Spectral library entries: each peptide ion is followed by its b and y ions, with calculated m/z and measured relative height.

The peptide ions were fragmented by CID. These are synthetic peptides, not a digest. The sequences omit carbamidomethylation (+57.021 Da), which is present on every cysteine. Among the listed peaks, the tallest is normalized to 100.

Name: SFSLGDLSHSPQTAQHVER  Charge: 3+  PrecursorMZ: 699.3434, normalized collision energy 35
202.12:0.1 (y3^2),235.11:4.1 (b2),270.65:0.8 (y4^2),304.16:11.4 (y2),322.14:4.7 (b3),334.68:0.2 (y5^2),370.20:1.0 (y6^2),403.23:2.8 (y3),420.72:1.9 (y7^2),435.22:0.7 (b4),
484.75:0.4 (y8^2),492.25:0.9 (b5),516.24:0.7 (b10^2),533.28:6.8 (y9^2),540.29:7.5 (y4),564.77:0.5 (b11^2),576.79:8.1 (y10^2),607.27:2.0 (b6),628.80:1.4 (b12^2),645.32:8.9 (y11^2),
668.35:8.7 (y5),679.32:1.6 (b13^2),688.84:10.3 (y12^2),714.84:0.7 (b14^2),720.36:0.8 (b7),739.38:4.6 (y6),745.38:17.4 (y13^2),802.89:15.3 (y14^2),807.39:1.2 (b8),831.40:88.6 (y15^2),
840.43:6.1 (y7),847.40:1.9 (b16^2),887.95:14.2 (y16^2),896.93:2.0 (b17^2),931.46:100.0 (y17^2),944.45:2.5 (b9),968.49:1.0 (y8),1005.00:0.3 (y18^2),1031.48:2.3 (b10),1065.54:6.9 (y9),
1128.53:0.1 (b11),1152.58:2.8 (y10),1256.59:0.8 (b12),1289.63:0.4 (y11),1357.64:0.2 (b13),1376.67:0.1 (y12),1428.68:0.4 (b14),1489.75:0.1 (y13),1556.73:0.3 (b15)

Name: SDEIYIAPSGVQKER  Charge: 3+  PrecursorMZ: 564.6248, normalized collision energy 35
175.12:0.9 (y1),203.07:4.0 (b2),280.66:0.1 (y4^2),304.16:0.3 (y2),330.20:0.1 (y5^2),332.11:9.6 (b3),402.22:0.7 (y7^2),432.26:0.2 (y3),445.19:13.6 (b4),450.75:8.2 (y8^2),
486.27:14.1 (y9^2),542.81:33.7 (y10^2),560.32:0.1 (y4),608.26:6.1 (b5),624.34:100.0 (y11^2),680.88:24.8 (y12^2),694.86:0.2 (b13^2),721.34:3.9 (b6),745.40:29.3 (y13^2),759.38:0.4 (b14^2),
792.38:1.7 (b7),803.44:1.5 (y7),889.43:0.1 (b8),900.49:0.2 (y8),971.53:0.1 (y9),1033.48:0.1 (b10),1132.55:0.1 (b11)

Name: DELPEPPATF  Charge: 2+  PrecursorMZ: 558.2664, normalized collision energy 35
166.09:4.9 (y1),245.08:14.2 (b2),267.13:6.9 (y2),338.17:1.1 (y3),358.16:27.8 (b3),435.22:4.2 (y4),455.21:2.6 (b4),532.28:100.0 (y5),584.26:70.2 (b5),661.32:2.4 (y6),
681.31:2.3 (b6),758.37:31.6 (y7),778.36:1.1 (b7),849.40:7.7 (b8),871.46:1.2 (y8),950.45:14.3 (b9),1000.50:0.1 (y9)

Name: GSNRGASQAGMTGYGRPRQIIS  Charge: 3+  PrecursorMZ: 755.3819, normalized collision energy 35
219.13:0.9 (y2),259.10:0.4 (b3),272.14:1.1 (b6^2),332.22:0.9 (y3),357.22:1.5 (y6^2),415.20:9.1 (b9^2),415.20:9.1 (b4),435.27:3.1 (y7^2),443.71:2.5 (b10^2),460.28:1.4 (y4),
463.78:4.3 (y8^2),472.23:3.9 (b5),509.23:2.6 (b11^2),543.26:5.7 (b6),545.31:4.6 (y9^2),559.75:2.8 (b12^2),573.82:8.1 (y10^2),588.26:6.4 (b13^2),616.38:4.0 (y5),624.35:9.9 (y11^2),
630.30:6.4 (b7),669.80:12.0 (b14^2),689.87:7.2 (y12^2),698.31:2.3 (b15^2),713.43:41.1 (y6),718.38:20.0 (y13^2),758.35:2.6 (b8),776.36:36.3 (b16^2),817.93:14.1 (y15^2),829.39:8.1 (b9),
861.44:38.2 (y16^2),869.53:2.5 (y7),886.41:22.9 (b10),896.96:11.9 (y17^2),902.93:6.0 (b18^2),925.47:100.0 (y18^2),926.55:30.2 (y8),1003.52:3.5 (y19^2),1017.45:13.1 (b11),1023.51:5.1 (b20^2),
1060.54:0.9 (y20^2),1089.62:1.7 (y9),1118.50:4.4 (b12),1146.64:1.2 (y10),1175.52:4.4 (b13),1247.69:0.4 (y11),1338.59:2.2 (b14),1395.61:1.4 (b15),1435.75:0.1 (y13)

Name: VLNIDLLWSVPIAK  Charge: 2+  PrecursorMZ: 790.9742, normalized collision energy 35
327.20:1.9 (b3),331.23:1.0 (y3),428.29:52.3 (y4),440.29:1.6 (b4),457.28:2.4 (y8^2),527.36:14.8 (y5),555.31:6.1 (b5),571.33:4.7 (y10^2),614.39:27.9 (y6),627.88:5.9 (y11^2),
668.40:13.6 (b6),684.90:7.1 (y12^2),741.44:9.4 (y13^2),781.48:100.0 (b7),800.47:35.0 (y7),913.55:13.5 (y8),967.56:17.7 (b8),1026.63:9.5 (y9),1054.59:8.4 (b9),1141.66:12.7 (y10),
1153.66:14.5 (b10),1250.71:1.9 (b11),1254.75:3.6 (y11),1363.80:1.7 (b12),1368.79:1.7 (y12),1434.84:5.0 (b13),1481.87:0.3 (y13)

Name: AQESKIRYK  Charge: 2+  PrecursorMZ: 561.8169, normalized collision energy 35
200.10:15.1 (b2),290.18:4.4 (y4^2),310.18:6.4 (y2),329.15:11.6 (b3),329.18:11.6 (b6^2),354.23:1.5 (y5^2),397.75:10.7 (y6^2),407.23:11.9 (b7^2),416.18:13.1 (b4),462.27:19.2 (y7^2),
466.28:19.4 (y3),488.76:20.5 (b8^2),526.30:15.9 (y8^2),544.27:100.0 (b5),579.36:20.0 (y4),657.36:10.4 (b6),707.46:17.3 (y5),794.49:30.6 (y6),813.46:12.9 (b7),923.53:35.6 (y7),
976.52:22.9 (b8),1051.59:0.4 (y8)

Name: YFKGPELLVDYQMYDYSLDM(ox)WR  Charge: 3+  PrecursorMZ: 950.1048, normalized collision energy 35
297.16:0.3 (b5^2),311.14:0.7 (b2),312.13:0.3 (y4^2),361.20:11.2 (y2),412.19:1.1 (y6^2),418.22:1.2 (b7^2),439.23:2.4 (b3),474.76:2.3 (b8^2),493.72:3.6 (y7^2),496.26:2.3 (b4),
508.23:13.5 (y3),524.30:1.9 (b9^2),551.24:1.1 (y8^2),581.81:5.8 (b10^2),593.31:2.0 (b5),623.26:42.7 (y4),632.77:4.9 (y9^2),663.34:3.3 (b11^2),698.29:6.3 (y10^2),722.35:7.4 (b6),
727.37:11.4 (b12^2),736.34:39.8 (y5),762.32:8.1 (y11^2),792.89:22.3 (b13^2),823.38:77.6 (y6),835.43:27.0 (b7),843.85:18.9 (y12^2),874.42:12.6 (b14^2),901.36:11.2 (y13^2),931.94:100.0 (b15^2),
986.44:50.1 (y7),1013.47:17.9 (b16^2),1047.59:30.5 (b9),1063.98:5.3 (y16^2),1101.47:56.6 (y8),1113.53:17.4 (b18^2),1162.61:24.2 (b10),1171.04:25.3 (b19^2),1177.03:2.7 (y18^2),1205.54:6.1 (y19^2),
1264.53:57.4 (y9),1269.59:1.7 (y20^2),1325.68:14.1 (b11),1343.12:1.7 (y21^2),1395.57:35.4 (y10),1453.74:10.1 (b12),1523.63:6.0 (y11),1584.78:4.8 (b13),1747.84:0.7 (b14),1801.72:6.5 (y13),
1862.87:0.4 (b15),1900.79:1.0 (y14)